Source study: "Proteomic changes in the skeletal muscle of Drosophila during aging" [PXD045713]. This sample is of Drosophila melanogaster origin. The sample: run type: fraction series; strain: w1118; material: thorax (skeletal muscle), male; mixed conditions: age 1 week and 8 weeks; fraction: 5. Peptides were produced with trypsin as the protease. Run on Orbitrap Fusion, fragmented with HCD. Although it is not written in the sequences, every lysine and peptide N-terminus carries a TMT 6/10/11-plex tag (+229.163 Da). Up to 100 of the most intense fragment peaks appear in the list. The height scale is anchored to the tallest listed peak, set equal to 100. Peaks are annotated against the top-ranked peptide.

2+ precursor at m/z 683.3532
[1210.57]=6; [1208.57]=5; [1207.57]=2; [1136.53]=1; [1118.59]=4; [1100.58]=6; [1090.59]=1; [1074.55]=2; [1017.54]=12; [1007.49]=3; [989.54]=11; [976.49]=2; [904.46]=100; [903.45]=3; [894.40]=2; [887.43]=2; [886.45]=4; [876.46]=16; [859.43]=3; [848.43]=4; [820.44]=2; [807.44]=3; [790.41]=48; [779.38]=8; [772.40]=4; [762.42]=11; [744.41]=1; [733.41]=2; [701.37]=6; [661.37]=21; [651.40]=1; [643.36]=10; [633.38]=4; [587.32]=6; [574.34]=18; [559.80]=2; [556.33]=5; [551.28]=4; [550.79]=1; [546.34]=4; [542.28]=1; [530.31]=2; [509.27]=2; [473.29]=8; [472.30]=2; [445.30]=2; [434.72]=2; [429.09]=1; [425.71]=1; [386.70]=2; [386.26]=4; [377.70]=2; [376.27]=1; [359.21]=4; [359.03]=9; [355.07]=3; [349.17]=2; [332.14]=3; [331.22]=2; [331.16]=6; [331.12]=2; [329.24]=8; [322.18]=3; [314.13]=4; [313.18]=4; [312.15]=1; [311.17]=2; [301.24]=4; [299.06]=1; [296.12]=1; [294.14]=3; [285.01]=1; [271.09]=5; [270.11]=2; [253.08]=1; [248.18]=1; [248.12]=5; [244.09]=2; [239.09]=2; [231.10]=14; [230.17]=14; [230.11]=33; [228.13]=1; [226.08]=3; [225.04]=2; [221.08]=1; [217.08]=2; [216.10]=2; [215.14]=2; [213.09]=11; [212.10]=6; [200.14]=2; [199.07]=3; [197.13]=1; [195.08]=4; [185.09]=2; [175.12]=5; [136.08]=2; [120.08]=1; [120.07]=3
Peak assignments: 120.08 = immonium F, 175.12 = y1, 230.17 = tag ion, 331.22 = a1, 359.21 = b1, 472.30 = b2, 587.32 = b3, 701.37 = b4, 779.38 = y6, 820.44 = a5, 848.43 = b5, 894.40 = y7, 976.49 = b6, 1007.49 = y8
Proposed sequence: ELDNFQSQR
Probability: 90%
Close rivals: n/a
Modified residues: only the fixed ones | Elemental formula: C55[13C]4H93N16[15N]O20 | Error: +2.3 ppm | Intensity explained: 11% | Bond coverage: 7 of 8 | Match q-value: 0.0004 | Precursor neutral mass: 1364.692 Da